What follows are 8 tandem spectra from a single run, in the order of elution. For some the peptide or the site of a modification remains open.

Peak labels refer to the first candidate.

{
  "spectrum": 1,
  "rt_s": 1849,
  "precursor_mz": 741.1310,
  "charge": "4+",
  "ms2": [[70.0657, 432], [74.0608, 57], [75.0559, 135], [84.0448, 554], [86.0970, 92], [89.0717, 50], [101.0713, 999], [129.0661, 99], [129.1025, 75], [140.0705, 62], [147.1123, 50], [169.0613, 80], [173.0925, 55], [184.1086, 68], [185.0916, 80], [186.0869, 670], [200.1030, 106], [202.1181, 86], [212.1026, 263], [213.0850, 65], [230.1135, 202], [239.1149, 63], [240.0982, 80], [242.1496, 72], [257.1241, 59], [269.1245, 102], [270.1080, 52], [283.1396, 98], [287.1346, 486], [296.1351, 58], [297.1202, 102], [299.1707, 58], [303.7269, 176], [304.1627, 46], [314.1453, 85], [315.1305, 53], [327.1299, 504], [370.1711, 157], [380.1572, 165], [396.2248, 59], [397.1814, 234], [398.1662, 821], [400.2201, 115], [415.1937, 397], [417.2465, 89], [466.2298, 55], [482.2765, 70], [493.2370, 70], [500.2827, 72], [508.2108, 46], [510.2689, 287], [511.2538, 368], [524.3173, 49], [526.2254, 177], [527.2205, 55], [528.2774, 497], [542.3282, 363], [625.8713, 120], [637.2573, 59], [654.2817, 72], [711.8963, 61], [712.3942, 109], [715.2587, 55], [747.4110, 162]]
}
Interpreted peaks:
y1 +K	147.11
y1++	74.06
y5	542.33
y12++	625.87
y14++ +GN[+0.9840]	711.90
y15++ +A	747.41
b2 +QT	230.11
b3 +G	287.13
b4 +Q	415.19
b5 +L	528.28
y1-H2O	129.10
b2-H2O	212.10
b2-NH3	213.09
b3-H2O	269.12
b3-NH3	270.11
b4-H2O	397.18
b4-NH3	398.17
b5-H2O	510.27
b5-NH3	511.25
a1	101.07
a2	202.12
a5	500.28
int. AG	129.07
int. TA	173.09
int. GQ	186.09
int. AQ	200.10
int. QL	242.15
int. QQ	257.12
int. PGQ	283.14
int. GQL	299.17
int. QQG	314.15
int. DAQ	315.13
int. PND	327.13
int. GQLP	396.22
int. TGQL	400.22
int. PNDAQ	526.23
int. PNDAQQ	654.28
imm. P	70.07
imm. Q-NH3	84.04
imm. L/I	86.10
y14++ M+1	712.39
Candidate: QTGQLPNDAQQGQTAGN[+0.9840]GRPQAAKPGQIK isolated at M+1
ID confidence: very likely, 90%

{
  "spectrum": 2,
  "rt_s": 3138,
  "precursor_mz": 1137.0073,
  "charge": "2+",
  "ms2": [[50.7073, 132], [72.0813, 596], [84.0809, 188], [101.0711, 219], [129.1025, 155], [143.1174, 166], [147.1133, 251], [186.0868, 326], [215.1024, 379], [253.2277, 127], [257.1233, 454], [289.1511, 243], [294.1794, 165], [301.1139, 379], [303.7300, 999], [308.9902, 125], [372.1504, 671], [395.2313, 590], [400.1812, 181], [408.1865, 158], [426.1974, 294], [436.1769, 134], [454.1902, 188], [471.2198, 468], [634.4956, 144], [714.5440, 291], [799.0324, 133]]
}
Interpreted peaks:
y1 +K	147.11
y2 +F	294.18
y3 +T	395.23
b2 +VN[+0.9840]	215.10
b4 +GQ	400.18
b5 +A	471.22
y1-H2O	129.10
b5-NH3	454.19
int. GQA	257.12
int. N[+0.9840]GQ	301.11
int. QDQ	372.15
imm. V	72.08
imm. K-NH3	84.08
imm. Q	101.07
Candidate: VN[+0.9840]GQAVDFTMDNDQDQVTFK
ID confidence: very likely, 85%
Other candidates: anything else [long shot, 15%]

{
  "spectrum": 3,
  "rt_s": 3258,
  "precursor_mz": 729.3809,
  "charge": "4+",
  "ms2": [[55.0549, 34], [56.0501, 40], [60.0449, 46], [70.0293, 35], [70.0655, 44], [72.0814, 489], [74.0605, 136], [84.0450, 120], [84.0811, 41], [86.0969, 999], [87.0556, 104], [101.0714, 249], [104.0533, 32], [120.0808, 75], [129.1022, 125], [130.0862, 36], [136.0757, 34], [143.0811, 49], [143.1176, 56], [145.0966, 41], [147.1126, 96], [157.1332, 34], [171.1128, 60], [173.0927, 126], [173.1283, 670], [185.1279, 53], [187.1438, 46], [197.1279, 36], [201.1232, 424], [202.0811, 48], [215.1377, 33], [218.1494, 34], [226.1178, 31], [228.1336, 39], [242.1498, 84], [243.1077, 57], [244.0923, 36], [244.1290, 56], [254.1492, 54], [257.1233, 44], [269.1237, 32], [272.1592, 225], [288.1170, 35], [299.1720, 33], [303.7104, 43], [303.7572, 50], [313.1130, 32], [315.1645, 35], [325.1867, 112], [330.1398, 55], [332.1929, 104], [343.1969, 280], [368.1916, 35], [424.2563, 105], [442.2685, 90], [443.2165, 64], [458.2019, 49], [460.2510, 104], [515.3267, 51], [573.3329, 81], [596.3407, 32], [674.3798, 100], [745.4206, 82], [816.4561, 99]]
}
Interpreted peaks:
y1 +K	147.11
y1++	74.06
y2 +A	218.15
y3 +N	332.19
y4 +Q	460.25
y5 +L	573.33
y6 +T	674.38
y7 +A	745.42
y8 +A	816.46
b2 +TV	201.12
b3 +A	272.16
b4 +A	343.20
b5 +V	442.27
y1-H2O	129.10
y1-NH3	130.09
y3-NH3	315.16
b3-H2O	254.15
b4-H2O	325.19
b5-H2O	424.26
b7-H2O	596.34
a2	173.13
int. AA	143.08
int. VA-CO	143.12
int. TA-CO	145.10
int. AI-CO	157.13
int. VA	171.11
int. TA	173.09
int. AI	185.13
int. LT-CO	187.14
int. LT-H2O	197.13
int. SN	202.08
int. LT	215.14
int. AAT-H2O	226.12
int. QV	228.13
int. LQ	242.15
int. QN	243.11
int. DQ	244.09
int. AAT	244.13
int. QQ	257.12
int. TAD	288.12
int. QVA	299.17
int. SNQ	330.14
int. SNQQ	458.20
imm. S	60.04
imm. V	72.08
imm. Q-NH3	84.05
imm. K-NH3	84.08
imm. L/I	86.10
imm. N	87.06
imm. Q	101.07
Candidate: TVAAVTADQNN[+0.9840]GLTAISNQQVAATLQNAK isolated at M+1
ID confidence: toss-up, 55%
Other candidates: TVAAVTADQN[+0.9840]NGLTAISNQQVAATLQNAK isolated at M+1 [long shot, 10%]; TVAAVTADQNNGLTAISN[+0.9840]QQVAATLQNAK isolated at M+1 [long shot, 10%]; anything else [long shot, 25%]

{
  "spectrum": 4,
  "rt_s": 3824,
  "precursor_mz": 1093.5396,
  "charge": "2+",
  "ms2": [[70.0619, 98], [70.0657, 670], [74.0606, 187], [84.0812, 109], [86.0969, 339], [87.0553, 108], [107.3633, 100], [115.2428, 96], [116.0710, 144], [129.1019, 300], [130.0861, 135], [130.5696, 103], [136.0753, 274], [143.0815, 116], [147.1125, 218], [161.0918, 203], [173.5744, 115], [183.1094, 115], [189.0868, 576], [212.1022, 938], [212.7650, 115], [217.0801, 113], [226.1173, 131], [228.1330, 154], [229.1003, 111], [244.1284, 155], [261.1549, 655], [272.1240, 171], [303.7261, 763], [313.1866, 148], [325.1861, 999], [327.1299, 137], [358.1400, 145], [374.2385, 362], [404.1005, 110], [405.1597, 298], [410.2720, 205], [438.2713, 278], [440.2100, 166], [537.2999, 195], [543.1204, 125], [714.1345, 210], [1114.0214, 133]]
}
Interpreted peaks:
y1 +K	147.11
y2 +N	261.15
y3 +L	374.24
y4 +Y	537.30
b2 +ST	189.09
b4 +TD	405.16
y1-H2O	129.10
y1-NH3	130.09
y2-NH3	244.13
b3-H2O	272.12
a2	161.09
int. LAQ	313.19
int. PNL	325.19
int. DPN	327.13
int. PNLL	438.27
int. DPNL	440.21
imm. P	70.07
imm. T	74.06
imm. K-NH3	84.08
imm. L/I	86.10
imm. N	87.06
imm. Y	136.08
Candidate: STTDPNLLAQISEDYYLNK isolated at M+1
ID confidence: very likely, 85%
Other candidates: anything else [long shot, 15%]

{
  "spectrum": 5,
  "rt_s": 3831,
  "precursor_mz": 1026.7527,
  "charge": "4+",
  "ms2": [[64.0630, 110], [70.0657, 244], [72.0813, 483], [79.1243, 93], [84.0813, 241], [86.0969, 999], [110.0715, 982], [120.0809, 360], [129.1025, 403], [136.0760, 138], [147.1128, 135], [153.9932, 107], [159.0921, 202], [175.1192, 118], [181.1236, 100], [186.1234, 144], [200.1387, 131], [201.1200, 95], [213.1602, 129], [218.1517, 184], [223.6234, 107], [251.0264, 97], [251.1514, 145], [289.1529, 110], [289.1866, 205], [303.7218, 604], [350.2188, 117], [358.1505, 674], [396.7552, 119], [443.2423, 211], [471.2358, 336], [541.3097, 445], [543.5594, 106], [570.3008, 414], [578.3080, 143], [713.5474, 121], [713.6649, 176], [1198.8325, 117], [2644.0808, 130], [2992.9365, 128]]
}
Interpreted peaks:
y1 +K	147.11
y2 +A	218.15
y3 +A	289.19
b3 +YGH	358.15
b4 +L	471.24
b5 +V	570.30
y1-H2O	129.10
y2-H2O	200.14
y2-NH3	201.12
a4	443.24
int. GK	186.12
int. LV	213.16
int. HL	251.15
int. HLV	350.22
imm. P	70.07
imm. V	72.08
imm. K-NH3	84.08
imm. L/I	86.10
imm. H	110.07
imm. F	120.08
imm. Y	136.08
imm. W	159.09
Candidate: YGHLVIETWLSDEGTGKPGSINHISMNTSDADAAFVAAK isolated at M+1
ID confidence: toss-up, 55%
Other candidates: anything else [toss-up, 45%]

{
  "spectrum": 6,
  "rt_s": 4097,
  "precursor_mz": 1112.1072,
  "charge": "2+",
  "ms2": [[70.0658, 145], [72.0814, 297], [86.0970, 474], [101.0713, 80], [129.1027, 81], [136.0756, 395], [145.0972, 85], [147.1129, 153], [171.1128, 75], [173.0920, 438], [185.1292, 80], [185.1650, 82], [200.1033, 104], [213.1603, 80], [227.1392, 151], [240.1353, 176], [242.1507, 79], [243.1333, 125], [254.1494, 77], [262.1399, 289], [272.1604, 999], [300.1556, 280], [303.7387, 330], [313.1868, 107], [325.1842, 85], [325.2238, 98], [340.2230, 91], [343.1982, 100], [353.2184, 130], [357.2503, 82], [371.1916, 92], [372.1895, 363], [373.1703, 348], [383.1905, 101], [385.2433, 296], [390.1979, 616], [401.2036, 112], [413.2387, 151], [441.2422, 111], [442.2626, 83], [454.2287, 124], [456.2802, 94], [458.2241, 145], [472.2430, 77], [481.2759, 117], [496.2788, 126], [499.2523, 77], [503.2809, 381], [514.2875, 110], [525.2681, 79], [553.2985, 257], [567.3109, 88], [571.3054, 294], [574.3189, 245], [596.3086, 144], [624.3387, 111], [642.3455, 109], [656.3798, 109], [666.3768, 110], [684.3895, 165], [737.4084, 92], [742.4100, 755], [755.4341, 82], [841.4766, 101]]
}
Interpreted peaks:
y1 +K	147.11
y2 +D	262.14
y3 +Q	390.20
y4 +I	503.28
y5 +A	574.32
y7 +PA	742.41
y8 +V	841.48
b2 +TA	173.09
b3 +V	272.16
b4 +I	385.24
b5 +E	514.29
b6 +G	571.31
b7 +L	684.39
b8 +A	755.43
y1-H2O	129.10
y3-H2O	372.19
y3-NH3	373.17
b3-H2O	254.15
b5-H2O	496.28
b6-H2O	553.30
b7-H2O	666.38
a2	145.10
a4	357.25
int. AV	171.11
int. LA	185.13
int. VI-CO	185.17
int. AQ	200.10
int. VI	213.16
int. PAA	240.14
int. IQ	242.15
int. IE	243.13
int. IEG	300.16
int. LAQ	313.19
int. PAAI	353.22
int. EGLA	371.19
int. DVPA	383.19
int. AVIE	413.24
int. PAAIQ	481.28
imm. P	70.07
imm. V	72.08
imm. L/I	86.10
imm. Q	101.07
Candidate: TAVIEGLAQAIAAGDVPAAIQDK isolated at M+1
ID confidence: near certain, 99%

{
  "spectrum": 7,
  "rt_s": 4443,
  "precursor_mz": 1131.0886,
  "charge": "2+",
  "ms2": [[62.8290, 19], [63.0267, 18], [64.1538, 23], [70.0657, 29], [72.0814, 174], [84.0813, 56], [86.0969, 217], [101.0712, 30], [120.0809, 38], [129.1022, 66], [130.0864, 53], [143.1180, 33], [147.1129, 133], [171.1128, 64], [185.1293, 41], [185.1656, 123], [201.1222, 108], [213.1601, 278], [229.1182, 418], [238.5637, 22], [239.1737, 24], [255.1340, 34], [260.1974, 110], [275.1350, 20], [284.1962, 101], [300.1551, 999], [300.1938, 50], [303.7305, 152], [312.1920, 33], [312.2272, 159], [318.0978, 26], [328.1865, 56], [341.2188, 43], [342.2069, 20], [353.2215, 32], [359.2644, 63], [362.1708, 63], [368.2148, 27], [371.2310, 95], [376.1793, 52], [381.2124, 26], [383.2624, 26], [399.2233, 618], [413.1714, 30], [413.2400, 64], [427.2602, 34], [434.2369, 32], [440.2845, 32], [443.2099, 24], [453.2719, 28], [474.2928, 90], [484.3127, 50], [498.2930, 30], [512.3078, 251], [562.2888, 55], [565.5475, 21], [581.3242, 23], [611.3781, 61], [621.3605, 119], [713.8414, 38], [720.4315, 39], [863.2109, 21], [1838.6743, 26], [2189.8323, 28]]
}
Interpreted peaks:
y1 +K	147.11
y2 +I	260.20
y3 +V	359.26
y4 +D	474.29
y5 +F	621.36
y6 +V	720.43
b2 +DL	229.12
b3 +A	300.16
b4 +V	399.22
b5 +L	512.31
b6 +V	611.38
y1-H2O	129.10
y1-NH3	130.09
b4-H2O	381.21
a2	201.12
a4	371.23
a5	484.31
int. AV-CO	143.12
int. AV	171.11
int. LA	185.13
int. VL-CO	185.17
int. VL	213.16
int. LAV	284.20
int. VLV	312.23
int. LVD	328.19
int. VFD	362.17
int. AVLV	383.26
imm. V	72.08
imm. K-NH3	84.08
imm. L/I	86.10
imm. Q	101.07
imm. F	120.08
Candidate: DLAVLVDDSIDQQQVFDVIK isolated at M+1
ID confidence: very likely, 95%

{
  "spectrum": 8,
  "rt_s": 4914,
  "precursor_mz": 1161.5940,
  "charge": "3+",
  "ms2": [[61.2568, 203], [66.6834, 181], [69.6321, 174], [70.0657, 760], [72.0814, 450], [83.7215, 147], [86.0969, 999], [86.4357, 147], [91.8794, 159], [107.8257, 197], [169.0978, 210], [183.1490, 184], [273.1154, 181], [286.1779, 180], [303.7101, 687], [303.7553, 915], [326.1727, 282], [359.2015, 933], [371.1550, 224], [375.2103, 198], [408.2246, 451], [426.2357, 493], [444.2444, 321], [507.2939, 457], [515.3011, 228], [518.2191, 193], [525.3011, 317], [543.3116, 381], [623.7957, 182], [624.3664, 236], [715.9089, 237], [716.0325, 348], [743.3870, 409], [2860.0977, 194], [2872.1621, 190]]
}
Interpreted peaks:
y3 +PSR	359.20
y7	743.39
b5	444.24
b6 +V	543.31
b5-H2O	426.24
b6-H2O	525.30
b7-H2O	624.37
int. VSV	286.18
int. VPE	326.17
int. PDGT	371.16
imm. P	70.07
imm. V	72.08
imm. L/I	86.10
Candidate: GTVSVVVPEEDMPYLPDGTPIDILLSPMGVPSR isolated at M+2
ID confidence: toss-up, 60%
Other candidates: anything else [toss-up, 40%]

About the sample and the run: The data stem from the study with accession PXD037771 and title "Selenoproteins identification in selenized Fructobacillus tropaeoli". Organism of origin: Fructobacillus tropaeoli. Experimental condition: strain: CRL 2034; material: cell-free extract; medium: MRSf; time: 24 h growth; extract: size-exclusion chromatography selenium peak fraction, trypsin digest. The peptides result from digestion with trypsin. Acquisition details: instrument Q Exactive HF, fragmentation HCD.